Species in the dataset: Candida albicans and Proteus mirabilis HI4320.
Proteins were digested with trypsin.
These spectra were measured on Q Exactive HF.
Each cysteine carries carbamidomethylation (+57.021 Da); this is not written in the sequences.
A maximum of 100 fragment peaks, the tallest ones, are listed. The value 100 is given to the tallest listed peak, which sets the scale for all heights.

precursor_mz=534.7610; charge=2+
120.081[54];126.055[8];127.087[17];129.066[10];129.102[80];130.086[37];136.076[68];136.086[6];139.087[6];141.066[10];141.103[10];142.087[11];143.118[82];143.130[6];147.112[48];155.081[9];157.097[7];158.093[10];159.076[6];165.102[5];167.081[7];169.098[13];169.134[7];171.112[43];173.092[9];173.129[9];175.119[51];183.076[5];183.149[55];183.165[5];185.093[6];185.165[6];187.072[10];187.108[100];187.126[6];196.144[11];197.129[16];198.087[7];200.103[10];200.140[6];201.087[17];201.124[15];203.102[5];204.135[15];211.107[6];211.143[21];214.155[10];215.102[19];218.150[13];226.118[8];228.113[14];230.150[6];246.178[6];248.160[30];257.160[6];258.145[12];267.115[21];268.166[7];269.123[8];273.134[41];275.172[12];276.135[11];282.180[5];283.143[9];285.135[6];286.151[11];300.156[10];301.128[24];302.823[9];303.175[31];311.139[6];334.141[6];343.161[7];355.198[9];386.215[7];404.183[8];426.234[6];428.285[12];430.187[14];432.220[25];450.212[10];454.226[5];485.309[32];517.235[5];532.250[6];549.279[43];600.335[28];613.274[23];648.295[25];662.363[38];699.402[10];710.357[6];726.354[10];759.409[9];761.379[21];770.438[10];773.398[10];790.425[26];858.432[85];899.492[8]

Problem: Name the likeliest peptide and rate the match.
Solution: DVQIYM[+15.9949]QR - 99%

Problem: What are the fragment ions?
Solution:
immonium Y	136.076
y1-NH3	158.093
y1	175.119
a2	187.108
b2	215.102
y2-NH3	286.151
y2	303.175
b3	343.161
y3-CH4SO	386.215
y3	450.212
y4-CH4SO	549.279
y4	613.274
y5-CH4SO	662.363
y5	726.354
y6-CH4SO	790.425
Likely co-fragmented peptide: LPPLTDEQR, 2+, precursor 534.79. Ions: b2 211.143, y3 432.220, y5 648.295, y6 761.379, y7 858.432